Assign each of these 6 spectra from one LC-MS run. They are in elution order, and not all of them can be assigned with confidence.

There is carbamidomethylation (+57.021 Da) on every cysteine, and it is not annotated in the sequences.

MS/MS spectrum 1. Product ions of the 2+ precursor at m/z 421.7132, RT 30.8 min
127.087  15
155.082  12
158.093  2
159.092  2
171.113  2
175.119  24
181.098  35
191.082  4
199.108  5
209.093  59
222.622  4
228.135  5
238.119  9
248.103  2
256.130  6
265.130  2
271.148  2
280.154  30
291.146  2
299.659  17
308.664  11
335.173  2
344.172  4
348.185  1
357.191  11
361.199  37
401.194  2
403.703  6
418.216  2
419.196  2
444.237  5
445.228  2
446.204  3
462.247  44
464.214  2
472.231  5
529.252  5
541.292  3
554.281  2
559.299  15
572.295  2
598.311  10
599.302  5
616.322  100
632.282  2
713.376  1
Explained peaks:
175.119 y1 +R
361.199 y2 +W
462.247 y3 +T
559.299 y4 +P
280.154 y4 2+
616.322 y5 +G
308.664 y5 2+
713.376 y6 +P
357.191 y6 2+
158.093 y1-NH3
344.172 y2-NH3
444.237 y3-H2O
541.292 y4-H2O
271.148 y4-H2O 2+
598.311 y5-H2O
299.659 y5-H2O 2+
348.185 y6-H2O 2+
209.093 b2-H2O
464.214 b5-H2O
199.108 a2
256.130 a3
127.087 PG-CO internal
155.082 PG internal
159.092 Imm-W
Top candidate: EPGPTWR (99%)
PTMs: none
Chemical formula: C38H55N11O11
Bonds covered: 6 of 6

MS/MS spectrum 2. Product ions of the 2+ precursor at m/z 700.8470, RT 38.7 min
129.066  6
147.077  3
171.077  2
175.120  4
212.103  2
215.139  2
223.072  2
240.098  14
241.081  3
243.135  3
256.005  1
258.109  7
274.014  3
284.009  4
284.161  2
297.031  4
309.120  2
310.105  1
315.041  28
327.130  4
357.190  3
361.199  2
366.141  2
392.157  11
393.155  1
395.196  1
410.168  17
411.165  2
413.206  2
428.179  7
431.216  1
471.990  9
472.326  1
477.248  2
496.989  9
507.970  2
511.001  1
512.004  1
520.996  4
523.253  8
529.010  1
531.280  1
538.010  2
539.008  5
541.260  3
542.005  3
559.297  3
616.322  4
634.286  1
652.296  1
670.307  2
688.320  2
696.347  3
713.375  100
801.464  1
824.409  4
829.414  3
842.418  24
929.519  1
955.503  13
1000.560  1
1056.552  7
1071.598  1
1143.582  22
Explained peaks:
175.120 y1 +R
361.199 y2 +W
559.297 y4 +PT
616.322 y5 +G
713.375 y6 +P
357.190 y6 2+
842.418 y7 +E
955.503 y8 +L
1056.552 y9 +T
1143.582 y10 +S
258.109 b2 +Q[Deamidated]Q
688.320 b6
696.347 y6-NH3
824.409 y7-H2O
240.098 b2-H2O
241.081 b2-NH3
327.130 b3-H2O
428.179 b4-H2O
541.260 b5-H2O
670.307 b6-H2O
215.139 TL internal
243.135 LE internal
431.216 STLE internal
Top candidate: Q[Deamidated]QSTLEPGPTWR (80%) or QQ[Deamidated]STLEPGPTWR (20%)
Too few site-determining ions to place the modification firmly.

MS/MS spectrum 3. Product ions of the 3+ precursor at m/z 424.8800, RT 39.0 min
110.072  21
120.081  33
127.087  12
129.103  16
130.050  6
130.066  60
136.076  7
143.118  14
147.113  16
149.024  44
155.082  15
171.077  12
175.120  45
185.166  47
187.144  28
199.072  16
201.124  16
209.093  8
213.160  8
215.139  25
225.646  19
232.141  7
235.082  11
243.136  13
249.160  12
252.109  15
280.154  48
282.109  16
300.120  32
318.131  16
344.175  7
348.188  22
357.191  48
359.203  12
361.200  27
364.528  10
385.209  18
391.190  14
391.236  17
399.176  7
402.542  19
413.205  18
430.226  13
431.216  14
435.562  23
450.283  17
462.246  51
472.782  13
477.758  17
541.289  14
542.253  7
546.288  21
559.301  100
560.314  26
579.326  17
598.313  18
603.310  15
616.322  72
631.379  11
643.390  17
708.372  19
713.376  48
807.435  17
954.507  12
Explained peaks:
175.120 y1 +R
361.200 y2 +W
462.246 y3 +T
559.301 y4 +P
280.154 y4 2+
616.322 y5 +G
713.376 y6 +P
357.191 y6 2+
318.131 b3 +Q[Deamidated]ST
431.216 b4 +L
344.175 y2-NH3
541.289 y4-H2O
598.313 y5-H2O
348.188 y6-H2O 2+
199.072 b2-H2O
300.120 b3-H2O
413.205 b4-H2O
127.087 PG-CO internal
155.082 PG internal
187.144 TL-CO internal
215.139 TL internal
243.136 LE internal
Top candidate: Q[Deamidated]STLEPGPTWR (99%)
PTMs: deamidation on Q1
Chemical formula: C56H85N15O19
Bonds covered: 8 of 10

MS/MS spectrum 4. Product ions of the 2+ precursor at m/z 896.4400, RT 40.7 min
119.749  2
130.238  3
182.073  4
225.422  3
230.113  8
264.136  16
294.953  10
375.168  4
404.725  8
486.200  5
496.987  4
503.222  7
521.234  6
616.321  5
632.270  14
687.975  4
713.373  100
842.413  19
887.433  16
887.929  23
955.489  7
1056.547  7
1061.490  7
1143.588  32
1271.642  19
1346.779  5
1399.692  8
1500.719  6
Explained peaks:
616.321 y5
713.373 y6 +P
842.413 y7 +E
955.489 y8 +L
1056.547 y9 +T
1143.588 y10 +S
1271.642 y11 +Q
1399.692 y12 +Q
1500.719 y13 +T
521.234 b4
375.168 b3-H2O
503.222 b4-H2O
632.270 b5-NH3
1061.490 b9-H2O
264.136 a2
887.433 p-H2O 2+
887.929 p-NH3 2+
230.113 TQ internal
Top candidate: QYTQQSTLEPGPTWR (99%)
PTMs: none
Chemical formula: C79H118N22O26
Bonds covered: 9 of 14

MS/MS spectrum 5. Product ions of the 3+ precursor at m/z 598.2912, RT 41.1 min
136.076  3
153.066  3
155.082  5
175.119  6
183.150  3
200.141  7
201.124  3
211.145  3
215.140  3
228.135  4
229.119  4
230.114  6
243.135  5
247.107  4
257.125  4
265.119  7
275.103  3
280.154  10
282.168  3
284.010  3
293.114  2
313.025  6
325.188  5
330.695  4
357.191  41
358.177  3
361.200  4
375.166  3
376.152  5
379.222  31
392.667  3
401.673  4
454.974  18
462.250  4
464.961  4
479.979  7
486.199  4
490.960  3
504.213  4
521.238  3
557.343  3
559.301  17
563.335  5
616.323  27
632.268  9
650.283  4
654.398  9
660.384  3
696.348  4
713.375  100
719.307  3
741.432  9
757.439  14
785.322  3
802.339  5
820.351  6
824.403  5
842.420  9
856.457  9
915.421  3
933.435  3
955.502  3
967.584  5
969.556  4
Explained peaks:
175.119 y1 +R
361.200 y2 +W
462.250 y3 +T
559.301 y4 +P
280.154 y4 2+
616.323 y5 +G
713.375 y6 +P
357.191 y6 2+
842.420 y7 +E
955.502 y8 +L
293.114 b2 +Q[Deamidated]Y
650.283 b5 +TQQ
696.348 y6-NH3
824.403 y7-H2O
275.103 b2-H2O
376.152 b3-H2O
504.213 b4-H2O
632.268 b5-H2O
719.307 b6-H2O
820.351 b7-H2O
933.435 b8-H2O
265.119 a2
155.082 PG internal
215.140 TL internal
230.114 TQ internal
243.135 LE internal
257.125 QQ internal
521.238 YTQQ internal
136.076 Imm-Y
Top candidate: Q[Deamidated]YTQQSTLEPGPTWR (55%) or QYTQQ[Deamidated]STLEPGPTWR (40%)
Too few site-determining ions to place the modification firmly.

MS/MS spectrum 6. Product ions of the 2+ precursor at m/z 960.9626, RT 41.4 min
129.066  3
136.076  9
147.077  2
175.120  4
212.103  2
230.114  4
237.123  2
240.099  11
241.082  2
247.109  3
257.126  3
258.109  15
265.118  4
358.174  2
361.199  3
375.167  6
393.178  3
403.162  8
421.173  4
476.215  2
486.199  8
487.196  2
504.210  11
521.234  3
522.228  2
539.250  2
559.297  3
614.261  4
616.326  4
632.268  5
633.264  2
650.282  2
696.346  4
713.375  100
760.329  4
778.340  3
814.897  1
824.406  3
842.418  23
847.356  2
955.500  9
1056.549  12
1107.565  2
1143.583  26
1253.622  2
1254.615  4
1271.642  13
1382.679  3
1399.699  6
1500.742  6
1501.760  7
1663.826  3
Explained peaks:
175.120 y1 +R
361.199 y2 +W
559.297 y4 +PT
616.326 y5 +G
713.375 y6 +P
842.418 y7 +E
955.500 y8 +L
1056.549 y9 +T
1143.583 y10 +S
1271.642 y11 +Q
1399.699 y12 +Q
1500.742 y13 +T
1663.826 y14 +Y
258.109 b2 +Q[Deamidated]Q
421.173 b3 +Y
522.228 b4 +T
650.282 b5 +Q
778.340 b6 +Q
696.346 y6-NH3
824.406 y7-H2O
1253.622 y11-H2O
1254.615 y11-NH3
1382.679 y12-NH3
240.099 b2-H2O
241.082 b2-NH3
403.162 b3-H2O
504.210 b4-H2O
632.268 b5-H2O
760.329 b6-H2O
847.356 b7-H2O
230.114 a2
393.178 a3
237.123 YT-CO internal
247.109 YT-H2O internal
257.126 QQ internal
265.118 YT internal
358.174 TQQ internal
521.234 QYTQ internal
136.076 Imm-Y
Top candidate: Q[Deamidated]QYTQQSTLEPGPTWR (90%) or QQ[Deamidated]YTQQSTLEPGPTWR (5%)
Too few site-determining ions to place the modification firmly.
PTMs: deamidation on Q1
Chemical formula: C84H125N23O29
Bonds covered: 13 of 15

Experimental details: The sample derives from Homo sapiens. The fragmentation method was HCD.